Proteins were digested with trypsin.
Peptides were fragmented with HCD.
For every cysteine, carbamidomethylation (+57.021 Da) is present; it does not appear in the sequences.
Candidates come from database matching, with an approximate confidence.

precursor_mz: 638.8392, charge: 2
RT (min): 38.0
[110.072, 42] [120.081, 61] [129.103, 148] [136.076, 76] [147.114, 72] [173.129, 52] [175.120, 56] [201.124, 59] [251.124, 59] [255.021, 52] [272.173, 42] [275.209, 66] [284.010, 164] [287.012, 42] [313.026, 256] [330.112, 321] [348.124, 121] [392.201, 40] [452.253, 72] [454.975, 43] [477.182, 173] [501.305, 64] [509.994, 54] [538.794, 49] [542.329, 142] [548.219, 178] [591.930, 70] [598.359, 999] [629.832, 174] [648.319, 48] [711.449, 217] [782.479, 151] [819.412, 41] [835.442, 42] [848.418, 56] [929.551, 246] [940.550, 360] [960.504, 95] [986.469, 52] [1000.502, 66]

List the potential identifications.
EAM[+15.9949]FALPPEKK [99%]

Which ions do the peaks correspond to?
120.081: imm(F), 129.103: y1-18, 147.114: y1, 275.209: y2, 330.112: b3-18, 348.124: b3, 452.253: PPEK internal, 477.182: b4-18, 501.305: y4, 538.794: y9^2, 548.219: b5-18, 598.359: y5, 629.832: p-18^2, 711.449: y6, 782.479: y7, 929.551: y8